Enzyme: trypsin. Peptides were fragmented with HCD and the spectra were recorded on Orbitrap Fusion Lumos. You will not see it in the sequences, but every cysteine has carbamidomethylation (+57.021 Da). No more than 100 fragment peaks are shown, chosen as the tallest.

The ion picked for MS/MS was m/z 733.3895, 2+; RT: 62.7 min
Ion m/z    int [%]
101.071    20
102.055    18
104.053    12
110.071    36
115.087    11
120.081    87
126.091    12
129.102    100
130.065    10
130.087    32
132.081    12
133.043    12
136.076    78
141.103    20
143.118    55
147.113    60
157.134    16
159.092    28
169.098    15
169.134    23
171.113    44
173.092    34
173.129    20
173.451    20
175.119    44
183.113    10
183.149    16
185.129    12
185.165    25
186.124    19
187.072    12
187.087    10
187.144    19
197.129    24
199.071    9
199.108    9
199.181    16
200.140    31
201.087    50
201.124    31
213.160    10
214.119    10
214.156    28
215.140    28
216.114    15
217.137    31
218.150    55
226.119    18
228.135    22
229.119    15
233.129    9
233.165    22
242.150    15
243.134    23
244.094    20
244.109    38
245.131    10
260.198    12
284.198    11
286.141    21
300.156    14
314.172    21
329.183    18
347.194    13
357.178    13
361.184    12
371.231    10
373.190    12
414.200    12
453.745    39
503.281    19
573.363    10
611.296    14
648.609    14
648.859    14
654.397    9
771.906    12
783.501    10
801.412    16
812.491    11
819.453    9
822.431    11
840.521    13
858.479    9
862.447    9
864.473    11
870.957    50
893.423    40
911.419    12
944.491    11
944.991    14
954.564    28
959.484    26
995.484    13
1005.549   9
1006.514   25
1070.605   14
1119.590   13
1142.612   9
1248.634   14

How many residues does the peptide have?
Residue count: 12.

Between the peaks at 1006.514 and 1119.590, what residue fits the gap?
Observed 113.076, residue mass 113.084, matched to leucine or isoleucine (L/I).

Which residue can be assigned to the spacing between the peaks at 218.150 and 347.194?
That is a gap of 129.044, so it matches glutamate (E) (residue mass 129.043).

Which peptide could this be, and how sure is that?
* TRDMFLEIIEAK [very strong, 98%]

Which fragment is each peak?
y1-H2O (129.102); immonium F (120.081); y1 (147.113); y2 (218.150); b7 (893.423); y1-NH3 (130.087); y2-NH3 (201.124); y2-H2O (200.140); b8 (1006.514); y3-H2O (329.183); immonium E (102.055); b10 (1248.634); y3 (347.194); b9 (1119.590); immonium M (104.053); y5 (573.363)

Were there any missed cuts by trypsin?
Missed cleavages: 1; C-terminal to R2.